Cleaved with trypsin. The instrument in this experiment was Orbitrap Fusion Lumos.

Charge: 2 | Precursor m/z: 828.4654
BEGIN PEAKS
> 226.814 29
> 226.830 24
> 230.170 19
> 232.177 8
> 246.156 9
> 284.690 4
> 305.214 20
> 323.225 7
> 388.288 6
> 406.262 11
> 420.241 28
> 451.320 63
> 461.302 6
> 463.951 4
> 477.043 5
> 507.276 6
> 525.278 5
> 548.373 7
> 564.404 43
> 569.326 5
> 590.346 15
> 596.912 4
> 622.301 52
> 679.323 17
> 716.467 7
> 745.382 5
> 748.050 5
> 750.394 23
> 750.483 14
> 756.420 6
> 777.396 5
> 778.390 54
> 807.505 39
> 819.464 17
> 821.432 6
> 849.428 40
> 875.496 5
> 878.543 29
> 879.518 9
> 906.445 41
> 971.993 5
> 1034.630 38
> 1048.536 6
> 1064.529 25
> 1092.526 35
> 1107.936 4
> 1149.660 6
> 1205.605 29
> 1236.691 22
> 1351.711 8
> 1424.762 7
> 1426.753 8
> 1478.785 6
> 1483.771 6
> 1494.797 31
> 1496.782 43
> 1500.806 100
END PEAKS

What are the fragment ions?
451.32	y1+
564.40	y2+
750.48	y3+
807.51	y4+
878.54	y5+
1034.63	y7+
1149.66	y8+
1236.69	y9+
420.24	b1+
507.28	b2+
622.30	b3+
679.32	b4+
778.39	b5+
849.43	b6+
906.45	b7+
1092.53	b8+
1205.61	b9+
750.39	a5+
821.43	a6+
1064.53	a8+
819.46	precursor-H2O++
305.21	cleaved tag

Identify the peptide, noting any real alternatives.
(tmtpro)-DSDGVAGWIK(tmtpro)
Assignment confidence: firm

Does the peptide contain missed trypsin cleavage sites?
Zero missed sites.

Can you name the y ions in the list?
y1, y2, y3, y4, y5, y7, y8 and y9.

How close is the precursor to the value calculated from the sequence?
The deviation from the calculated m/z of 828.4661 is -0.8 ppm.